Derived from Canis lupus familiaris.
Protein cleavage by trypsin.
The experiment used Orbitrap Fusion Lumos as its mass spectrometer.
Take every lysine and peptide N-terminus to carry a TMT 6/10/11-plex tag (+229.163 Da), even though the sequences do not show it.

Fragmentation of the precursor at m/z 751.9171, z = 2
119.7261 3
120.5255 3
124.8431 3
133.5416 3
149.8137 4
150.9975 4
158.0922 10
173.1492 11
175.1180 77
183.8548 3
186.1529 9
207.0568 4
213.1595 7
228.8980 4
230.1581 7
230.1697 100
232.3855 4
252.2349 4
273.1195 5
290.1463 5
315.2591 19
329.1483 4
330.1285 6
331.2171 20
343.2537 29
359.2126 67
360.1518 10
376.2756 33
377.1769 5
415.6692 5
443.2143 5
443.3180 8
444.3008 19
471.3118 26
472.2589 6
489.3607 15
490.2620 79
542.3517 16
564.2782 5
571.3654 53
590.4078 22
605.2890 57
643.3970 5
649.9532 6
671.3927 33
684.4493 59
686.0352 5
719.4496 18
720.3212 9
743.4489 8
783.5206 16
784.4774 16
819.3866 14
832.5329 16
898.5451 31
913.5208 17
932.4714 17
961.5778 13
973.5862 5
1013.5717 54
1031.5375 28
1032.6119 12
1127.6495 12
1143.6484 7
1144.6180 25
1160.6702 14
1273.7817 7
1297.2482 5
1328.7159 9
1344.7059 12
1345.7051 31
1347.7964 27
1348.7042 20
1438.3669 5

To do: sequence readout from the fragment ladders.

For the precursor at m/z 751.9171 in charge state 2+, the neutral mass is 1501.820 Da.

From the C-terminus, the y series, with water plus one proton (19.018) as its origin:
y1 175.1180: +156.1002 = R
y2 290.1463: +115.0283 = D
y3 377.1769: +87.0306 = S
y4 490.2620: +113.0851 = L/I
y5 605.2890: +115.0270 = D
y6 720.3212: +115.0322 = D
y7 819.3866: +99.0654 = V
y8 932.4714: +113.0848 = L/I
y9 1031.5375: +99.0661 = V
y10 1144.6180: +113.0805 = L/I
Beyond the last y ion, up to the whole peptide (MH+): 358.21 = E with the terminal +229.16

b ions: N-terminus first, starting mass one proton (1.007):
b1 359.2126: +358.2053 = E with the terminal +229.16
b3 571.3654: +212.1528 = maybe L/I + V; order not shown
b4 684.4493: +113.0839 = L/I
b5 783.5206: +99.0713 = V
b6 898.5451: +115.0245 = D
b7 1013.5717: +115.0266 = D
b(n) 1328.7159: +315.1442 = a gap that this step does not resolve
End of the b ladder to MH+ - H2O: 156.10 = R

The spectrum is assigned to EIVLVDDLSDR, calculated mass 1501.819 Da. The masses do not tell L from I, so that choice is not read from the ladders.

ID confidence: confident, 99%
Peak labels: cleaved tag 230.1697 | y4 490.2620 | y1 175.1180 | b1 359.2126 | b4 684.4493 | y5 605.2890 | b7 1013.5717 | b3 571.3654 | b6 898.5451 | y9 1031.5375 | y10 1144.6180 | a1 331.2171 | a2 444.3008 | y8 932.4714 | b5 783.5206 | y7 819.3866 | y1-NH3 158.0922 | y3-NH3 360.1518 | b10 1328.7159 | y6 720.3212 | internal-IV 213.1595 | internal-VDD 330.1285 | y2 290.1463 | internal-LVDD 443.2143 | y2-NH3 273.1195 | y3 377.1769